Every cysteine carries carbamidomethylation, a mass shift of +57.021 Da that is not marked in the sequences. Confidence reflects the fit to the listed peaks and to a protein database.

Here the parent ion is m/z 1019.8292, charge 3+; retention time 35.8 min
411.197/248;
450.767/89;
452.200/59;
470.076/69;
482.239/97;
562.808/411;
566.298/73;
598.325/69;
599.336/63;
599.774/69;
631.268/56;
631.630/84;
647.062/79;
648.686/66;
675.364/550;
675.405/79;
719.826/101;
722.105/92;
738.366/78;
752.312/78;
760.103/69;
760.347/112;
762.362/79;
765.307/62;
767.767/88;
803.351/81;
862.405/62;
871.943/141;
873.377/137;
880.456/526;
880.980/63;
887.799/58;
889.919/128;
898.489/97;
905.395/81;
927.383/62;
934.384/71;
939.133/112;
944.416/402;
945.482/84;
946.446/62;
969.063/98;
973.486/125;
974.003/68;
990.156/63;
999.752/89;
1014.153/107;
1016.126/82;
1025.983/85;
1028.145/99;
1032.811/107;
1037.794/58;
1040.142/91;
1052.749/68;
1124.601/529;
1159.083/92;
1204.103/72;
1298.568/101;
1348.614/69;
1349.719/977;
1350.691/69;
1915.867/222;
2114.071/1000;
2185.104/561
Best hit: GGQPAADFEAPAGEPQANPGAPEPQISQAVR, very likely
Modifications: none | Cleavages seen: 10 of 30 | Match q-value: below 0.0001 | Protein: Probable septum site-determining protein MinC (minC, Q577D3) | Position in protein: 106-136 | Organism: Brucella abortus | Precursor neutral mass: 3056.466 Da | Residues the ladder does not order: G1-Q3, P4-A5, D7-E9, P11-A12, G13-E14, P15-N18, P19-G20, P22-R31
Assignments:
| m/z | ion |
|---|---|
| 1124.601 | y10 |
| 562.808 | y10(2+) |
| 598.325 | y11(2+) |
| 1349.719 | y13 |
| 675.364 | y13(2+) |
| 880.456 | y17(2+) |
| 973.486 | y19(2+) |
| 2114.071 | y21 |
| 2185.104 | y22 |
| 939.133 | y28(3+) |
| 411.197 | b5 |
| 482.239 | b6 |
| 873.377 | b9 |
| 944.416 | b10 |
| 1298.568 | b14 |
| 871.943 | y17-NH3(2+) |
| 927.383 | b10-NH3 |
| 1915.867 | b21-H2O |
| 1014.153 | parent-NH3(3+) |

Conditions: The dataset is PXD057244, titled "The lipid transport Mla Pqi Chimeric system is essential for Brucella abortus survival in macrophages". Taxonomy: Brucella abortus. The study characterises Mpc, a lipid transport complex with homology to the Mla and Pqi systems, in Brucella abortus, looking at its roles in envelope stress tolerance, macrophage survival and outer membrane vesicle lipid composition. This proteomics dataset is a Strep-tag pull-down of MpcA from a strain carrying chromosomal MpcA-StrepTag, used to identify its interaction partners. Enzymatic digestion was performed using trypsin. Instrument = timsTOF Pro.